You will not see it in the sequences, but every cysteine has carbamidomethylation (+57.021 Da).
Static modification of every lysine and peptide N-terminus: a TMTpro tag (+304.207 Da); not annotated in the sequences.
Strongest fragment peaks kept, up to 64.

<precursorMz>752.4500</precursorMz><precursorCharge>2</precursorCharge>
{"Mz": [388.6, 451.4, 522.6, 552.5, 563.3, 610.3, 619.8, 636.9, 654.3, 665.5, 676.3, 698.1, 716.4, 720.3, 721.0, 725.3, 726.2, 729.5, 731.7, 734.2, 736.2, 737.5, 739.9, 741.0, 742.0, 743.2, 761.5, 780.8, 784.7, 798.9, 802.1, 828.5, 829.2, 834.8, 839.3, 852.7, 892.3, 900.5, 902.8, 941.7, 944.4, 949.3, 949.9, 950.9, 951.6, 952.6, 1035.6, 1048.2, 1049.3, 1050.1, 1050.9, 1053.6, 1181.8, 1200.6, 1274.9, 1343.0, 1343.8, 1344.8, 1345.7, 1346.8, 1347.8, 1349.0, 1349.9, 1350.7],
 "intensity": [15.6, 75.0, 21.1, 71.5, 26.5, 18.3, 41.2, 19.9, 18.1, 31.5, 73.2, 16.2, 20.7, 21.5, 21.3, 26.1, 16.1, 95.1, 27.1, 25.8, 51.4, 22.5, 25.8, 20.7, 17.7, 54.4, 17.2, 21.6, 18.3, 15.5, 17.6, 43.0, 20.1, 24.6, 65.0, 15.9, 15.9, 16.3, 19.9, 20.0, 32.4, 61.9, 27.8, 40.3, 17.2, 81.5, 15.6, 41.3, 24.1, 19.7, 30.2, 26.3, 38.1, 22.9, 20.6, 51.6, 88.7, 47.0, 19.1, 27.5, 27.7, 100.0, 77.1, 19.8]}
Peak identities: 451.4 y1 | 552.5 y2 | 665.5 y3 | 828.5 y4 | 941.7 y5 | 563.3 b2 | 676.3 b3 | 952.6 b5 | 1053.6 b6 | 1035.6 b6-H2O | 743.2 parent-H2O++
Rank 1: T[Formyl]ELYITK (prob. 0.85)
Modified residues: formylation on T1; Theoretical neutral mass: 1502.8841 Da; Precursor mass error: +0.9 ppm; Intensity explained: 24%; Bonds covered: 5 of 6; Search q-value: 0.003; Protein match: 11-beta-hydroxysteroid dehydrogenase 1 (Hsd11b1, P50172); Species: Mus musculus; Measured neutral mass: 1502.885 Da; Residues the ladder does not order: T1-E2

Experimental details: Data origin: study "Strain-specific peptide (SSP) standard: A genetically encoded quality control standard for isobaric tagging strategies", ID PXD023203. Organism of origin: Mus musculus. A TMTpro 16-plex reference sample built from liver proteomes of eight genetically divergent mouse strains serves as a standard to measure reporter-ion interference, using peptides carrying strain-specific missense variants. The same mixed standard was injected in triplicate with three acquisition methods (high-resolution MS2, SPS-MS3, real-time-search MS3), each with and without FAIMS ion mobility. Experimental condition: material: liver; mixed channels: liver from 8 mouse strains (129S1/SvImJ, A/J, C57BL/6J, CAST/EiJ, NOD/ShiLtJ, NZO/HlLtJ, PWK/PhJ, WSB/EiJ). Protease: trypsin. The instrument was Orbitrap Eclipse, and the fragmentation method was CID. Fragment masses are of low resolution, good to about 0.5 m/z.